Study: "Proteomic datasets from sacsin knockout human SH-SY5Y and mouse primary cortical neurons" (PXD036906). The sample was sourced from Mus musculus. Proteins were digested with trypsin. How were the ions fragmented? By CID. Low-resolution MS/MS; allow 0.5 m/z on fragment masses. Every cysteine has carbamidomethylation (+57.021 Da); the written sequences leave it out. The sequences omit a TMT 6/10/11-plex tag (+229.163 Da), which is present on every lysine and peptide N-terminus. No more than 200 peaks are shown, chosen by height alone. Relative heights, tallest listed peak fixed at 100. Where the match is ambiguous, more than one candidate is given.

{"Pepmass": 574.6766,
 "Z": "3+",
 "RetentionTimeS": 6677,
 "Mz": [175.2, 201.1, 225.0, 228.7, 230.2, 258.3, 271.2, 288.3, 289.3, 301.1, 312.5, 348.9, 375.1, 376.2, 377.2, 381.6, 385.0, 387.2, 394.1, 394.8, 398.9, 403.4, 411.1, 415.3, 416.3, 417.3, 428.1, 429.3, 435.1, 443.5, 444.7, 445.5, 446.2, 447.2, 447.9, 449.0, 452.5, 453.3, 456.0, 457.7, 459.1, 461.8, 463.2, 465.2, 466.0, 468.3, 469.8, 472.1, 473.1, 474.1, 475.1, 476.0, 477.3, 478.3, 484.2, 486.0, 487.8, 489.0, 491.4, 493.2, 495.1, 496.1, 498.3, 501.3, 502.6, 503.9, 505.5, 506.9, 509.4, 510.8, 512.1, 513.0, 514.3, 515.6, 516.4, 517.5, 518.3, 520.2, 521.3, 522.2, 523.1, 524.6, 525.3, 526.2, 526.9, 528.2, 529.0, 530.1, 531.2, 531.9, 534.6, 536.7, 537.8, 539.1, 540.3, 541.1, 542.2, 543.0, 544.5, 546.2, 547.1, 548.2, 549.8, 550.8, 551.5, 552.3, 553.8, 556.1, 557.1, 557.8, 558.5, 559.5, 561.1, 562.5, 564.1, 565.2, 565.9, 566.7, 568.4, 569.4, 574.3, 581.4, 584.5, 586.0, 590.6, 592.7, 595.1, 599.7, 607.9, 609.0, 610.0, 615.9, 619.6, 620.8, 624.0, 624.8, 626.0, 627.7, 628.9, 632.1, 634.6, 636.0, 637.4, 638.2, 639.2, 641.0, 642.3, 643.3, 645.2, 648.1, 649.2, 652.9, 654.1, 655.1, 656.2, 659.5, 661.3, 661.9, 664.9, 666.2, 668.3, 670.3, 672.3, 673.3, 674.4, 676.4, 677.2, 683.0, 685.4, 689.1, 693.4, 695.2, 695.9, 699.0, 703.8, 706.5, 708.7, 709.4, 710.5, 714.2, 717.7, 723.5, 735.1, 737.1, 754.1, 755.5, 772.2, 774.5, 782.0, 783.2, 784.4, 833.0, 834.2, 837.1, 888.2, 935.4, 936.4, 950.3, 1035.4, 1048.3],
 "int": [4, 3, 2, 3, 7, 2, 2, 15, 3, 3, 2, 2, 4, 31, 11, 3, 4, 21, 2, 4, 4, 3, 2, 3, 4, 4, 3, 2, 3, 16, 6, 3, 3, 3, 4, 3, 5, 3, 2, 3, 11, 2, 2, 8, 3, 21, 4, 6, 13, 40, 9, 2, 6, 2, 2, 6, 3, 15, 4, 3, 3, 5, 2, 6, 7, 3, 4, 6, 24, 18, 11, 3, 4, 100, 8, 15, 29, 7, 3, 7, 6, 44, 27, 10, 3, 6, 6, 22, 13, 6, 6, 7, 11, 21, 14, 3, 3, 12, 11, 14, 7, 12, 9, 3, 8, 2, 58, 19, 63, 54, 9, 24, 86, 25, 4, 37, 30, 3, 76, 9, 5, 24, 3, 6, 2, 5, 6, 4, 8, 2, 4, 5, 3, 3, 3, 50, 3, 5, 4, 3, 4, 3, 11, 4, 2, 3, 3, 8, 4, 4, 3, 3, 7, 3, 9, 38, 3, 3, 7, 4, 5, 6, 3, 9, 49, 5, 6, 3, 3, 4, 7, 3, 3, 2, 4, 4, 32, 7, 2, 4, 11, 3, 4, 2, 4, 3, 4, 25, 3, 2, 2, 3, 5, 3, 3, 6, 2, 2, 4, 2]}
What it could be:
  TFGIWTLLSSVIR [high, 99%]
Molecular formula: C79[13C]4H133N18[15N]O20
Error: +0.1 ppm
Share of listed intensity explained: 28%
Bond coverage: 8 of 12
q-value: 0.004
Protein match: Ergosterol biosynthetic protein 28 homolog (Erg28, Q9ERY9)
Neutral mass: 1721.008 Da
Order not shown by the fragments: T1-I4, W5-T6
Ion assignments:
y2	288.3
y3	387.2
b6^2	468.3
y4	474.1
y4 isotope	475.1
b7-H2O^2	515.6
b7^2	524.6
y9^2	537.8
y5	561.1
b8^2	581.4
b9^2	624.8
b10-H2O^2	659.5
y6	674.4
b11^2	717.7
b12^2	774.5
b6	935.4
b6 isotope	936.4